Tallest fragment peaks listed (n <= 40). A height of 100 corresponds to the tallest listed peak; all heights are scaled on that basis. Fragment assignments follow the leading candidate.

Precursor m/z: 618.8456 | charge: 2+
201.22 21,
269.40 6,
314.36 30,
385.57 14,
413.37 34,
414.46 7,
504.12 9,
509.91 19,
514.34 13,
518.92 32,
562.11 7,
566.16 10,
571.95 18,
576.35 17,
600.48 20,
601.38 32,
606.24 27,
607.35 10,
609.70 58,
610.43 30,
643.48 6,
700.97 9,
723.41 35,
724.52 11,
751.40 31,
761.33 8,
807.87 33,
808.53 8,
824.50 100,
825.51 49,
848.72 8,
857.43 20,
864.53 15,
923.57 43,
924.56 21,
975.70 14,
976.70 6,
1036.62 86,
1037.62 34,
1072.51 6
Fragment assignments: b2 = 201.22; b3 = 314.36; b4 = 413.37; b4 13C = 414.46; y9-H2O++ = 509.91; b5 = 514.34; y9++ = 518.92; y5 = 576.35; precursor-H2O++ = 609.70; b6-H2O = 643.48; y6 = 723.41; y6 13C = 724.52; y7 = 824.50; y7 13C = 825.51; y8 = 923.57; y8 13C = 924.56; y9 = 1036.62; y9 13C = 1037.62; b10-H2O = 1072.51
Ranked matches:
- TVLVTFDQSVK (almost certain, 99%)
Modifications: none
Formula: C56H93N13O18
Calculated mass: 1235.6762 Da
Mass error: +0.4 ppm
Matched intensity: 65%
Backbone bonds with an ion: 5 of 10
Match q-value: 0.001

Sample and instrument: Species listed for the study: Bathymodiolus thermophilus and Bathymodiolus azoricus. Sample conditions: material: gill tissue. The protein sample was treated with trypsin for digestion. MS2 resolution: low (0.5 m/z tolerance).